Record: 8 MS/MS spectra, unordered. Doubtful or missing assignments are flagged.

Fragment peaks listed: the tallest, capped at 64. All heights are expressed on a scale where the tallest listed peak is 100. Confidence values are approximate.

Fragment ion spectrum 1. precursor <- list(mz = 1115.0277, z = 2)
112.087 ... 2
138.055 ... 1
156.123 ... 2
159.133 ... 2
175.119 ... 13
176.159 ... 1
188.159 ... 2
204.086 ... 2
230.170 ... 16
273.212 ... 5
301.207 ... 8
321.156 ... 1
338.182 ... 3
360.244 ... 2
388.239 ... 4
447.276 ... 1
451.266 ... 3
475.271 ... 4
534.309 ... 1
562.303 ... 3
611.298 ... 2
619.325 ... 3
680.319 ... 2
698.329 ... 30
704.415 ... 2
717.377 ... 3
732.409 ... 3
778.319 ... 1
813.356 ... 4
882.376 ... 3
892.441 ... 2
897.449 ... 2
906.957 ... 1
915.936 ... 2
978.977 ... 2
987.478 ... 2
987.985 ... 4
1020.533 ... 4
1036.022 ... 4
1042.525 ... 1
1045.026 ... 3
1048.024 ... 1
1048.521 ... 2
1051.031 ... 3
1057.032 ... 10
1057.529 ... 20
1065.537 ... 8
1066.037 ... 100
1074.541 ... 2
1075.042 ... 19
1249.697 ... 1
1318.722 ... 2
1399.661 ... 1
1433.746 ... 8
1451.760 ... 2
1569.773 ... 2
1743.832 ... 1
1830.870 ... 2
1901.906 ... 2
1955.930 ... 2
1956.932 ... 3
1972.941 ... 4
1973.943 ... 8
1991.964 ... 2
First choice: [TMT6plex]-ASSSGLC[Carbamidomethyl]K[TMT6plex]S[Phospho]DSC[Carbamidomethyl]LYR
Probability correct: 99%
Peak assignments:
1066.037  p-H3PO4++
698.329  y(5)
230.170  whole tag
175.119  y(1)
1433.746  b(10)-H3PO4
301.207  b(1)
273.212  a(1)
388.239  b(2)
813.356  y(6)
475.271  b(3)
451.266  y(3)
562.303  b(4)
732.409  b(6)
882.376  y(7)-H3PO4
619.325  b(5)
717.377  b(10)-H3PO4++
338.182  y(2)
611.298  y(4)
978.977  b(14)-H3PO4++
892.441  b(7)
1318.722  b(9)-H3PO4
1830.870  y(14)-H3PO4
897.449  b(13)-H3PO4++
680.319  y(5)-H2O
704.415  a(6)
112.087  imm R-NH3
360.244  a(2)
915.936  y(14)-H3PO4++
1569.773  y(11)-H3PO4
1249.697  b(8)
447.276  a(3)
1399.661  b(9)-NH3
534.309  a(4)
321.156  y(2)-NH3
1743.832  y(13)-H3PO4

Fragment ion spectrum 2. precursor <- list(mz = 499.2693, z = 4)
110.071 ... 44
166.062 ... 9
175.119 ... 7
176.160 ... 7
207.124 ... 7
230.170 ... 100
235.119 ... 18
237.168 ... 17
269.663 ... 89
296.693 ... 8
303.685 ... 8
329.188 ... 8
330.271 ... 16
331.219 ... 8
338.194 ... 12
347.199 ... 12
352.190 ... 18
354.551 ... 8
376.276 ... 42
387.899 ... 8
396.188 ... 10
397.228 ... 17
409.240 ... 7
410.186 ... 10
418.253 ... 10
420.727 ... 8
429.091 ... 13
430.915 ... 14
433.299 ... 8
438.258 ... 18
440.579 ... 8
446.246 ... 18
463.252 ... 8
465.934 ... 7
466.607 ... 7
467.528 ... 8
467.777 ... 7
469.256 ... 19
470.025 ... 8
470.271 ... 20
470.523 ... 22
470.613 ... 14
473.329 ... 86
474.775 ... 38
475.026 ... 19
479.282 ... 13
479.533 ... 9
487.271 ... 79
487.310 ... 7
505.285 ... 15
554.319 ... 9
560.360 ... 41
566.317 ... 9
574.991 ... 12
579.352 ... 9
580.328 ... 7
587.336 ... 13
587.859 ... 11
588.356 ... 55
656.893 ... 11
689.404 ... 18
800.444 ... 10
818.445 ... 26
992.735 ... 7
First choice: [TMT6plex]-TSS[Phospho]PHK[TMT6plex]EESPK[TMT6plex]
Probability correct: 95%
Peak assignments:
230.170  whole tag
473.329  y(2)
487.271  b(3)-H3PO4
588.356  y(6)++
110.071  imm H
376.276  y(1)
560.360  y(3)
474.775  p-H3PO4++++
818.445  y(5)
475.026  p-H3PO4++++ isotope
235.119  internal PH
438.258  y(7)+++
689.404  y(4)
237.168  y(2)++
470.613  y(8)+++
656.893  y(7)++
800.444  y(5)-H2O
410.186  b(5)++
418.253  b(2)
579.352  y(6)-H2O++
331.219  b(1)
487.310  internal K[TMT6plex]E
207.124  internal PH-CO

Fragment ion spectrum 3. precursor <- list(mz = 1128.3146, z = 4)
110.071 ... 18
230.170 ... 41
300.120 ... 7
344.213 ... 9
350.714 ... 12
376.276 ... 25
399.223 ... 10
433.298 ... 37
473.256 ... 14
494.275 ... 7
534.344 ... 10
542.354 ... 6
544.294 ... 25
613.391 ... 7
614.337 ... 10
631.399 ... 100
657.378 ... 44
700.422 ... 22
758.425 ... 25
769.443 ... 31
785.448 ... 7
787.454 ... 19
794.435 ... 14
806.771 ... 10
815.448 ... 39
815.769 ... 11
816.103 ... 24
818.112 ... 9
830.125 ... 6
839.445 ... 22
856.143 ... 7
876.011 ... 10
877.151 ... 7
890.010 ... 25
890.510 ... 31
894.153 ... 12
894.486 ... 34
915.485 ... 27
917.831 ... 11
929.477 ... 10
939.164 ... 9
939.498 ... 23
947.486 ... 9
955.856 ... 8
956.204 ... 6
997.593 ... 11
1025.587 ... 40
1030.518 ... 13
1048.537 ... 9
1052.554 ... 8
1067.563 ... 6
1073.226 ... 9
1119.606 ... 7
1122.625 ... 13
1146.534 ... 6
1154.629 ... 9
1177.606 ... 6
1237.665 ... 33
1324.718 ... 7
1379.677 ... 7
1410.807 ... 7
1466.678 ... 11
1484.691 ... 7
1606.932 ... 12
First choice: [TMT6plex]-NEAITGPLPDSPK[TMT6plex]PM[Oxidation]GIDHAIDALSSDFTC[Carbamidomethyl]SS[Phospho]PTGK[TMT6plex]
Probability correct: 98%
Peak assignments:
631.399  y(4)
657.378  b(4)
230.170  whole tag
1025.587  b(8)
815.448  b(6)
433.298  y(2)
894.486  b(7)-H2O
1237.665  b(10)
890.510  b(13)++ isotope
915.485  b(22)+++
890.010  b(13)++
544.294  b(3)
758.425  b(5)
376.276  y(1)
816.103  b(19)+++ isotope
939.498  b(23)+++ isotope
839.445  b(20)+++
700.422  y(5)-H3PO4
787.454  y(6)-H3PO4
110.071  imm H
473.256  b(2)
350.714  y(5)-H3PO4++
997.593  a(8)
815.769  b(19)+++
534.344  y(3)
1048.537  y(8)-H3PO4
1073.226  b(27)+++
344.213  b(1)
939.164  b(23)+++
947.486  y(7)-H3PO4
1154.629  b(18)++
1484.691  y(12)-H3PO4
300.120  internal PDS
613.391  y(4)-H2O
542.354  internal SPK[TMT6plex]

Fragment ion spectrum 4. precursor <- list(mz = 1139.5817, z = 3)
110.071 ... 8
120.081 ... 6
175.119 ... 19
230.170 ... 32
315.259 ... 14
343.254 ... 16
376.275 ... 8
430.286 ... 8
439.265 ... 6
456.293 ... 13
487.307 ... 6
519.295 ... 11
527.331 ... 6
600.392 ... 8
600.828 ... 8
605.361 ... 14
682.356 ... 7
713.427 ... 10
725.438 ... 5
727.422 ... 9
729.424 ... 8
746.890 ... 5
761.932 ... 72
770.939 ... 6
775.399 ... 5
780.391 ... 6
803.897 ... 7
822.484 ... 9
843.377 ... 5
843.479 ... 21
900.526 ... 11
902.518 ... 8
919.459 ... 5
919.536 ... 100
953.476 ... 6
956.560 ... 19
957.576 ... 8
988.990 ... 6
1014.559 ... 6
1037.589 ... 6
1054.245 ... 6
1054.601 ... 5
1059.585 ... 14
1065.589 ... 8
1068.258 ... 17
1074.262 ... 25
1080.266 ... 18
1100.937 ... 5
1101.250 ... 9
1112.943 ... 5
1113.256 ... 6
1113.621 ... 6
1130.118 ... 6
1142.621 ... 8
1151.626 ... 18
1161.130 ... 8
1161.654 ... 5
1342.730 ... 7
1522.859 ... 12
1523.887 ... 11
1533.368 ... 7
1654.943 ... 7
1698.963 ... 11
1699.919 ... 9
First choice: [TMT6plex]-LSGINEIPRPFS[Phospho]PPITSNTS[Phospho]PPPTAPLAR
Probability correct: 70%
Close rivals: [TMT6plex]-LSGINEIPRPFS[Phospho]PPITS[Phospho]NTSPPPTAPLAR (10%); [TMT6plex]-LSGINEIPRPFS[Phospho]PPIT[Phospho]SNTSPPPTAPLAR (5%)
These differ only in where the modification sits.
Peak assignments for the first candidate:
919.536  y(9)
761.932  b(12)-H3PO4++
230.170  whole tag
843.479  b(6)
956.560  b(7)
175.119  y(1)
343.254  b(1)
315.259  a(1)
605.361  b(9)++
456.293  y(4)
1522.859  b(12)-H3PO4
727.422  b(11)++
822.484  y(8)
600.392  b(4)
430.286  b(2)
902.518  y(9)-NH3
487.307  b(3)
439.265  y(4)-NH3
120.081  imm F
527.331  y(5)

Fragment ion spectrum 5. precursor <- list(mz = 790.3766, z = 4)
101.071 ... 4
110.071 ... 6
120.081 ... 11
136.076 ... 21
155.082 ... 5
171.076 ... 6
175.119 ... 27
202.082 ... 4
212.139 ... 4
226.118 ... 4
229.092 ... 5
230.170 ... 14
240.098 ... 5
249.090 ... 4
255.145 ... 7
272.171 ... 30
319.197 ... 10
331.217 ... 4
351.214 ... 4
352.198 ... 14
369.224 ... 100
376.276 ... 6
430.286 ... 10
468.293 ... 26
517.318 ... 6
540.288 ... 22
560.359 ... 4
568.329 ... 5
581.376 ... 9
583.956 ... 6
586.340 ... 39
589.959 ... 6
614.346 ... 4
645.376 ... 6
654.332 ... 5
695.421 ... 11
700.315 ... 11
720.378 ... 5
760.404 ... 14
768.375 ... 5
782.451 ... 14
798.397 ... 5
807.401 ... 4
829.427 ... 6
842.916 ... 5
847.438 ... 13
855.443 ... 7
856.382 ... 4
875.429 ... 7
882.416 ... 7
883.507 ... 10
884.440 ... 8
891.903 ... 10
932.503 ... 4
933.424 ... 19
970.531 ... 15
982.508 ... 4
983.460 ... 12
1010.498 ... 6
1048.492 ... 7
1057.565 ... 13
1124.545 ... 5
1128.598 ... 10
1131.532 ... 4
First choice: [TMT6plex]-TVSS[Phospho]PPTS[Phospho]PRPGSAATM[Oxidation]ASSTSNIVPPR
Probability correct: 85%
Close rivals: [TMT6plex]-TVSS[Phospho]PPT[Phospho]SPRPGSAATM[Oxidation]ASSTSNIVPPR (10%)
These differ only in where the modification sits.
Peak assignments for the first candidate:
369.224  y(3)
586.340  b(4)-H3PO4
272.171  y(2)
175.119  y(1)
468.293  y(4)
933.424  b(16)-H2O++
970.531  y(9)
230.170  whole tag
782.451  y(7)
352.198  y(3)-NH3
1057.565  y(10)
700.315  b(10)++
695.421  y(6)
430.286  b(2)
1128.598  y(11)
891.903  b(15)++
883.507  y(8)
581.376  y(5)
255.145  y(2)-NH3
1048.492  b(8)-H3PO4
517.318  b(3)
842.916  b(15)-H3PO4++
155.082  internal PG
202.082  internal SN
856.382  b(14)++
331.217  b(1)
807.401  b(14)-H3PO4++
351.214  y(3)-H2O
249.090  internal TM[Oxidation]

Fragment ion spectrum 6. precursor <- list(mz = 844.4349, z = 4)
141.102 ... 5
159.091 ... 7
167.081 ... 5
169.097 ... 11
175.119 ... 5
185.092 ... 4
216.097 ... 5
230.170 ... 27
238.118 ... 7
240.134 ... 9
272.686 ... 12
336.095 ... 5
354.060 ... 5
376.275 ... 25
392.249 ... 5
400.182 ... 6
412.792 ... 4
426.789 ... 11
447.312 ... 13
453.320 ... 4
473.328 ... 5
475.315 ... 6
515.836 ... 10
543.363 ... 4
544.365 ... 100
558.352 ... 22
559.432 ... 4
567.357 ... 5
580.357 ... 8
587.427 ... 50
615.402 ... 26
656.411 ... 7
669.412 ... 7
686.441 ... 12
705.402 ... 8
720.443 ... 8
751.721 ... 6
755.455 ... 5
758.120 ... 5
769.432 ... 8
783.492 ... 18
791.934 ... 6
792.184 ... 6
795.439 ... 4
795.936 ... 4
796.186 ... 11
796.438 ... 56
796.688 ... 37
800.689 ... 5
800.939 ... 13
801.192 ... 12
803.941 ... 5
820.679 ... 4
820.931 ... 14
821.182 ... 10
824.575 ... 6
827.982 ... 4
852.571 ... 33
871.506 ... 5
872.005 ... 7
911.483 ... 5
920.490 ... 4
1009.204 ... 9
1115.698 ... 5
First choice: [TMT6plex]-K[TMT6plex]PPAPPS[Phospho]PVQSQSPSTNWS[Phospho]PAAPAK[TMT6plex]
Probability correct: 75%
Close rivals: [TMT6plex]-K[TMT6plex]PPAPPS[Phospho]PVQSQS[Phospho]PSTNWSPAAPAK[TMT6plex] (5%); [TMT6plex]-K[TMT6plex]PPAPPS[Phospho]PVQSQSPS[Phospho]TNWSPAAPAK[TMT6plex] (5%); [TMT6plex]-K[TMT6plex]PPAPPS[Phospho]PVQSQSPST[Phospho]NWSPAAPAK[TMT6plex] (5%)
These differ only in where the modification sits.
Peak assignments for the first candidate:
544.365  y(3)
587.427  b(1)
852.571  b(4)
230.170  whole tag
615.402  y(4)
376.275  y(1)
558.352  b(7)-H3PO4++
783.492  y(6)
447.312  y(2)
272.686  y(3)++
686.441  y(5)
426.789  b(4)++
169.097  internal PA
240.134  internal PAA
705.402  b(9)++
720.443  b(10)-H3PO4++
769.432  b(10)++
656.411  b(9)-H3PO4++
159.091  imm W
669.412  y(5)-NH3
872.005  b(13)-H3PO4++ isotope
475.315  b(5)++
824.575  a(4)
400.182  internal SQSP
167.081  internal SP-H2O
911.483  b(13)-H2O++
216.097  internal QS
871.506  b(13)-H3PO4++
1115.698  b(7)-H3PO4
141.102  internal PA-CO
392.249  y(6)++
803.941  b(11)-H2O++
336.095  internal S[Phospho]PA
559.432  a(1)
185.092  internal SP
920.490  b(13)++
827.982  b(12)-H3PO4++

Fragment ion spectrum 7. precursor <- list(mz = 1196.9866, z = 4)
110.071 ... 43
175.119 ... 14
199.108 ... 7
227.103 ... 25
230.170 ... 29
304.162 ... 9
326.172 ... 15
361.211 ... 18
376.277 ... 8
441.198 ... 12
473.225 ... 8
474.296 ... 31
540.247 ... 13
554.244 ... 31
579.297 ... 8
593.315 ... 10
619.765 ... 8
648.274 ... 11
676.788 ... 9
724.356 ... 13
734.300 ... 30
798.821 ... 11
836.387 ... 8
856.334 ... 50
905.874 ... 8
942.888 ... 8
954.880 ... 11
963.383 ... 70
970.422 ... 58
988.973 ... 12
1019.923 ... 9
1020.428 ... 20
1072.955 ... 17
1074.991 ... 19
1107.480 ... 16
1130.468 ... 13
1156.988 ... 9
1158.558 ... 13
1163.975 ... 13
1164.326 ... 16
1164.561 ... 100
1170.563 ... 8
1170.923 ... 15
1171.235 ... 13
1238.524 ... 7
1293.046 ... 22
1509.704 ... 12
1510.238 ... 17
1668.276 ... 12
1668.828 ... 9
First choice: [TMT6plex]-FSEMMDHMGGDEDVDLPEVDGADDDSQDS[Phospho]DDEK[TMT6plex]M[Oxidation]PDLE
Probability correct: 50%
Close rivals: [TMT6plex]-FSEMMDHMGGDEDVDLPEVDGADDDS[Phospho]QDSDDEK[TMT6plex]M[Oxidation]PDLE (40%)
These differ only in where the modification sits.
Peak assignments for the first candidate:
963.383  b(15)++
970.422  b(6)
856.334  b(13)++
110.071  imm H
554.244  b(7)++
734.300  b(11)++
230.170  whole tag
227.103  internal PE
1020.428  b(16)++ isotope
1107.480  b(7)
326.172  internal DLP
724.356  b(4)
441.198  internal PEVD
648.274  b(9)++
798.821  b(12)++
593.315  b(3)
1019.923  b(16)++
676.788  b(10)++
905.874  b(14)++
619.765  b(8)++
473.225  y(4)
199.108  internal PE-CO
1238.524  b(8)

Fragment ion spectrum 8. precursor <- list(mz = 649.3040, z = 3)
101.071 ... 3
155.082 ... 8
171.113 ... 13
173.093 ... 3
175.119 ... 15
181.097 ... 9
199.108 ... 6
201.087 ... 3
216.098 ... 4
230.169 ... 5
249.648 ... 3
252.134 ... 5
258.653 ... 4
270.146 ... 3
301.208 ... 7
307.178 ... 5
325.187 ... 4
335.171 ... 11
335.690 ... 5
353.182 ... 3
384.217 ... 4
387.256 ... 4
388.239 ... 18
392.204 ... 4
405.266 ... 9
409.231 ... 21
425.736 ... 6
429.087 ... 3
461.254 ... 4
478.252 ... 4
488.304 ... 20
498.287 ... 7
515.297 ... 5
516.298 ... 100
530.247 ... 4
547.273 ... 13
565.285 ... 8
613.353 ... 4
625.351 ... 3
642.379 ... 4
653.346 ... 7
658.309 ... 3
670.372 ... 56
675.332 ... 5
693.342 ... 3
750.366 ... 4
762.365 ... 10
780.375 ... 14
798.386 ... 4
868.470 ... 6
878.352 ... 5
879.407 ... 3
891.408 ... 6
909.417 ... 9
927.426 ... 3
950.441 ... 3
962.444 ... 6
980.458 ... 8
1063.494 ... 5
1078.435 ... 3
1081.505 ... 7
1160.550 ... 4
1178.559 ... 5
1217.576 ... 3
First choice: [TMT6plex]-ASQPGPTAESQSS[Phospho]PHR
Probability correct: 95%
Peak assignments:
516.298  b(3)
670.372  b(5)
409.231  y(3)
488.304  a(3)
388.239  b(2)
175.119  y(1)
780.375  y(7)-H3PO4
171.113  internal PT-CO
909.417  y(8)-H3PO4
181.097  internal PT-H2O
980.458  y(9)-H3PO4
155.082  internal PG
565.285  y(5)-H3PO4
653.346  b(5)-NH3
498.287  b(3)-H2O
1081.505  y(10)-H3PO4
301.208  b(1)
199.108  internal PT
868.470  b(7)
878.352  y(7)
1178.559  y(11)-H3PO4
252.134  internal PGP
230.169  whole tag
216.098  internal SQ
642.379  a(5)
613.353  b(4)
478.252  y(4)-H3PO4
392.204  y(3)-NH3
693.342  y(6)-H3PO4
1078.435  y(9)
173.093  internal TA
101.071  imm Q
270.146  internal PTA
201.087  internal AE
353.182  internal PGPT

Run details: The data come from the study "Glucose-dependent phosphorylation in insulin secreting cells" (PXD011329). Organism of origin: Rattus norvegicus. Digested with trypsin. The spectra were recorded on LTQ Orbitrap Elite.